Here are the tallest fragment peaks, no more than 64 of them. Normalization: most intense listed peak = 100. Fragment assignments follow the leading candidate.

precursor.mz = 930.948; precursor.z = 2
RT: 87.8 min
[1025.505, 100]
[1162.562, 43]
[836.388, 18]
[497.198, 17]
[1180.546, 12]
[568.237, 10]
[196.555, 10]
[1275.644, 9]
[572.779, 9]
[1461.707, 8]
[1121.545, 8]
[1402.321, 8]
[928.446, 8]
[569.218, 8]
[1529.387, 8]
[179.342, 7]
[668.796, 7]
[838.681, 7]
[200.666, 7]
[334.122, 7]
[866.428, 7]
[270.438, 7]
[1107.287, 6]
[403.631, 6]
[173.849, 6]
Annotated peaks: b5-H2O (497.198); b6-H2O (568.237); b6-NH3 (569.218); y10-H2O 2+ (572.779); b8 (836.388); y16 2+ (866.428); y8 (928.446); y9 (1025.505); y10 (1162.562); y11 (1275.644); y13 (1461.707)
Best hit: ENGVDAIHPGYGFLSER (probable, 90%)
Formula: C82H121N23O27

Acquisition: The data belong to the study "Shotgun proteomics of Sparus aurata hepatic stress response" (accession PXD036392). The sample was taken from Sparus aurata. Sample conditions: material: liver; trial: net handling; time: 45 days. Protein cleavage by trypsin. The mass spectrometer was Q Exactive.